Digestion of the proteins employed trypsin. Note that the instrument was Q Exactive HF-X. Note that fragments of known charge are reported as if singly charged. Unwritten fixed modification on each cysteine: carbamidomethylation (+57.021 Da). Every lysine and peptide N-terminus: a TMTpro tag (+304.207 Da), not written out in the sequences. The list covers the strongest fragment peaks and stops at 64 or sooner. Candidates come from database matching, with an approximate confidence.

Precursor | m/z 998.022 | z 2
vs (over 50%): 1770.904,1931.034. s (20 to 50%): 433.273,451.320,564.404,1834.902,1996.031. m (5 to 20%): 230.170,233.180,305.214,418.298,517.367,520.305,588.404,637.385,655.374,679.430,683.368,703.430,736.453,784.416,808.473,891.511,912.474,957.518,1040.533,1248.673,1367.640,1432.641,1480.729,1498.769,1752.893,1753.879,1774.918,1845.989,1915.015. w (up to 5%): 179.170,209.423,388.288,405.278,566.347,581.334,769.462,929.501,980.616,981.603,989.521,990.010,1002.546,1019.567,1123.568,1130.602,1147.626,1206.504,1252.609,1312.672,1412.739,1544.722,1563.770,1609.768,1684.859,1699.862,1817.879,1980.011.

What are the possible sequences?
QSYTQQM[Oxidation]EDLK [99%]

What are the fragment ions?
cleaved tag 305.21
a1 405.28
b1 433.27
y1 451.32
b2 520.31
y2 564.40
a3 655.37
y3 679.43
b3 683.37
b4 784.42
y4 808.47
y5-CH4SO 891.51
b5 912.47
y6-CH4SO 1019.57
b6 1040.53
b7-CH4SO 1123.57
y7-CH4SO 1147.63
y8-CH4SO 1248.67
b8-CH4SO 1252.61
y8 1312.67
b9-CH4SO 1367.64
b10-CH4SO 1480.73
y10-CH4SO 1498.77
b10 1544.72

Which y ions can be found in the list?
y1, y2, y3, y4 and y8.